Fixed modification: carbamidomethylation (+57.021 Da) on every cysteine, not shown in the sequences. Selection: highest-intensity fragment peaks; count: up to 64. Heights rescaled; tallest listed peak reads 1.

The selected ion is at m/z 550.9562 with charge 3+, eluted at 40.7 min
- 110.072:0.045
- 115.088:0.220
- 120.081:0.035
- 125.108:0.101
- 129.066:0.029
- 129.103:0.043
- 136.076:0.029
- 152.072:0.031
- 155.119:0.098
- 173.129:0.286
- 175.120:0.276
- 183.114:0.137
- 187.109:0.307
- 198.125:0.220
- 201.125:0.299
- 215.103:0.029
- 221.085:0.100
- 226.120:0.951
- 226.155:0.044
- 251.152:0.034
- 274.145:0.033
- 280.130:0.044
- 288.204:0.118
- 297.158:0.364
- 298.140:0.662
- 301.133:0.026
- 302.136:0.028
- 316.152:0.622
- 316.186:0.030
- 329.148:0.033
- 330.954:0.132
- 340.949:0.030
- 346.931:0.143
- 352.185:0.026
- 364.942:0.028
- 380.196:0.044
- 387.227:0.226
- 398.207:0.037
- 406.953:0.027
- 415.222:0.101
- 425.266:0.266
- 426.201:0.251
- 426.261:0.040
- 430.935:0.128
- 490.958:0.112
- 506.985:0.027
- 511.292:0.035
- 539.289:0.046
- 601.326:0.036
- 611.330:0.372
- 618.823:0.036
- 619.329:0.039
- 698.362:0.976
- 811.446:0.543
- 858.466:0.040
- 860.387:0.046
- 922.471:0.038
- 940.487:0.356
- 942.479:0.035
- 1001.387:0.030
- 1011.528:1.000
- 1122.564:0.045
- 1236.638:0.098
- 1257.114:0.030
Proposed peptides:
- LSDVPQAEISGEHLR | 99%
Mass error: +5.7 ppm
Source protein: Glypican-1 (GPC1, P35052)
Location: 46-60
Organism: Homo sapiens
Peak assignments:
ion	m/z
y9	1011.528
y6	698.362
int(PQ)	226.120
b3-H2O	298.140
b3	316.152
y7	811.446
y5	611.330
int(PQA)	297.158
y8	940.487
int(DV-CO)	187.109
b2	201.125
a2	173.129
y1	175.120
y3	425.266
int(PQAE)	426.201
a4	387.227
int(PQ-CO)	198.125
b2-H2O	183.114
y2	288.204
b4	415.222
y11	1236.638
int(PQAEI)	539.289
y10-NH3	1122.564
imm. H	110.072
int(EHL)	380.196
y11²⁺+i	619.329
y8-H2O	922.471
y11²⁺	618.823
int(HL)	251.152
int(QAE)	329.148
int(DV)	215.103
int(SDV)	302.136

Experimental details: Sampled organism(s): Homo sapiens. Fragmentation mode: HCD.